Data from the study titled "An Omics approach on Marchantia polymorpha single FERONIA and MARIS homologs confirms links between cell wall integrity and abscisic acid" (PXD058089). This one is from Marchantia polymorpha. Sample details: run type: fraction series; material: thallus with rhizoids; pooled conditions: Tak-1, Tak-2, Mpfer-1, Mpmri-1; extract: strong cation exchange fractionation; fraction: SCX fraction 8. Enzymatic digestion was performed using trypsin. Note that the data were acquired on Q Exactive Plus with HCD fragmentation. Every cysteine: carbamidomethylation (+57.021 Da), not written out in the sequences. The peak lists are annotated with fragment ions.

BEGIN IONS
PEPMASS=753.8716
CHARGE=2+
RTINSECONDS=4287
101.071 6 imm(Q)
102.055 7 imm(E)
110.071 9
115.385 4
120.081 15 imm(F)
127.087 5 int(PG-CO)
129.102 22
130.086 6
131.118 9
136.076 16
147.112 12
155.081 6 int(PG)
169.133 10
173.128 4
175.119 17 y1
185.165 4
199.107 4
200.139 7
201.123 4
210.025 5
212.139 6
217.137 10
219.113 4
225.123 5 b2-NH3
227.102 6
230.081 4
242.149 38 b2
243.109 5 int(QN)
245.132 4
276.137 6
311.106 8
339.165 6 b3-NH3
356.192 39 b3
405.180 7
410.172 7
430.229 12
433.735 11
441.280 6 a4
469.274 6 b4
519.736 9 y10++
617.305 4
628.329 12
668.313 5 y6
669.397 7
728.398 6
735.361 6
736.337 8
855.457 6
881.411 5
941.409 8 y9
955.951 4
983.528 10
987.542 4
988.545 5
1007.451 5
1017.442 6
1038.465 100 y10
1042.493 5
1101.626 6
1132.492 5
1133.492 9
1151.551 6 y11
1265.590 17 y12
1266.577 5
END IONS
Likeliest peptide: LQNLPGSEMGGFTR
Confidence: fairly confident
Alternative assignments: none
Calculated mass: 1505.7297 Da
Precursor neutral mass: 1505.729 Da
Order not fixed by the main ion series: L1-Q2, G6-E8, M9-T13